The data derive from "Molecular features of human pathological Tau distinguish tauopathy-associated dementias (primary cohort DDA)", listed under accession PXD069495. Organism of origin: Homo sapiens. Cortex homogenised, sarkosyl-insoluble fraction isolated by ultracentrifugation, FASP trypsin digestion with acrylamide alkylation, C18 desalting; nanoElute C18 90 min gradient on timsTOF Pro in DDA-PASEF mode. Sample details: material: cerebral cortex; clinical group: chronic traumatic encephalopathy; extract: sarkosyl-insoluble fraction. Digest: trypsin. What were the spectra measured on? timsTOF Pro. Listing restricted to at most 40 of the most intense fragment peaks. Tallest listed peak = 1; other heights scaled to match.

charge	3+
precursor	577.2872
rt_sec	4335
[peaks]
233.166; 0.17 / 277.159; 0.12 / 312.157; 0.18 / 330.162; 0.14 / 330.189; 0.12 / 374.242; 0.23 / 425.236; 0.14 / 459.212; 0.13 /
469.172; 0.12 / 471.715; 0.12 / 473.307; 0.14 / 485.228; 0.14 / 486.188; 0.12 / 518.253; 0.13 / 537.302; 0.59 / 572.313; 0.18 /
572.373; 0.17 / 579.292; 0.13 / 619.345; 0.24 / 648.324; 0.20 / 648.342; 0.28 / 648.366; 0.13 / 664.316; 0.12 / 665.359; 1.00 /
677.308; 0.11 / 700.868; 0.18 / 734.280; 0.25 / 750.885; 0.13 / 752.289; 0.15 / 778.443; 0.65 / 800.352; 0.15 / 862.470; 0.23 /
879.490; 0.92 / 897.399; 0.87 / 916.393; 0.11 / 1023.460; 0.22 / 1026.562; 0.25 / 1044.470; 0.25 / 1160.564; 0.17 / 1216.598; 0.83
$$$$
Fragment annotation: 312.16 is b3-H2O, 330.16 is b3, 374.24 is y3, 459.21 is b4, 537.30 is y4, 665.36 is y5, 778.44 is y6, 862.47 is y7-NH3, 879.49 is y7, 1026.56 is y8
Proposed peptide: SIEEAC(+71.04)FTLQYLNK
Confidence: near certain
PTMs: propionamide on C6
Formula: C77H120N18O25S
Calculated mass: 1728.8393 Da
Error: +0.3 ppm
Explained intensity: 41%
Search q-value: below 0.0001
Precursor neutral mass: 1728.840 Da
Order taken from the database: S1-E3, A5-C6, L12-K14